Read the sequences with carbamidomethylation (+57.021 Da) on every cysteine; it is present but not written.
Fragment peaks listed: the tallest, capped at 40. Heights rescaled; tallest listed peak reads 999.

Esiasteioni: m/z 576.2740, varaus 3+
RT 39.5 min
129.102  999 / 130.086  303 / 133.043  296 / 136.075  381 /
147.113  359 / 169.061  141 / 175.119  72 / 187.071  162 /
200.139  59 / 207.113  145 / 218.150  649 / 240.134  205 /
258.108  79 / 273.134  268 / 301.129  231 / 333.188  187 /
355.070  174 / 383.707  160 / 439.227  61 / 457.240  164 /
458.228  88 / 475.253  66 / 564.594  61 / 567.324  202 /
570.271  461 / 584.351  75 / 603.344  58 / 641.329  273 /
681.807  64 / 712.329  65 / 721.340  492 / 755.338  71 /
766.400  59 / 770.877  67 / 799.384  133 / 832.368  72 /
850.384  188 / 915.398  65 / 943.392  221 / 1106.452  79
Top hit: EGVCTREEYKQEAK 99%
Modifications: only the fixed ones; Molecular formula: C71H115N21O27S; Precursor mass error: +0.6 ppm; Intensity explained: 76%; Bonds covered: 10 of 13; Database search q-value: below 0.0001; Measured neutral mass: 1725.800 Da; Order not fixed by the main ion series: T5-E7, Q11-E12
Peak assignments:
129.102  999 = y1-H2O / 130.086  303 = y1-NH3 / 133.043  296 = imm(C(cam)) / 136.075  381 = imm(Y) /
147.113  359 = y1 / 169.061  141 = b2-H2O / 175.119  72 = unassigned / 187.071  162 = b2 /
200.139  59 = y2-H2O / 207.113  145 = unassigned / 218.150  649 = y2 / 240.134  205 = unassigned /
258.108  79 = int(QE) / 273.134  268 = unassigned / 301.129  231 = unassigned / 333.188  187 = unassigned /
355.070  174 = unassigned / 383.707  160 = y6²⁺ / 439.227  61 = y7-H2O²⁺ / 457.240  164 = y4-H2O /
458.228  88 = y4-NH3 / 475.253  66 = y4 / 564.594  61 = unassigned / 567.324  202 = unassigned /
570.271  461 = parent-H2O³⁺ / 584.351  75 = unassigned / 603.344  58 = y5 / 641.329  273 = y10²⁺ /
681.807  64 = b11-H2O²⁺ / 712.329  65 = y11-H2O²⁺ / 721.340  492 = y11²⁺ / 755.338  71 = b12²⁺ /
766.400  59 = y6 / 770.877  67 = y12²⁺ / 799.384  133 = y13²⁺ / 832.368  72 = b7 /
850.384  188 = unassigned / 915.398  65 = unassigned / 943.392  221 = b8-H2O / 1106.452  79 = b9-H2O

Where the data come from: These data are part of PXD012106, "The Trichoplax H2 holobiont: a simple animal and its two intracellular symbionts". Sample source (organism): Trichoplax sp. H2. Sample details: material: whole animals. Protein digestion was performed with trypsin. Setup: Q Exactive, HCD.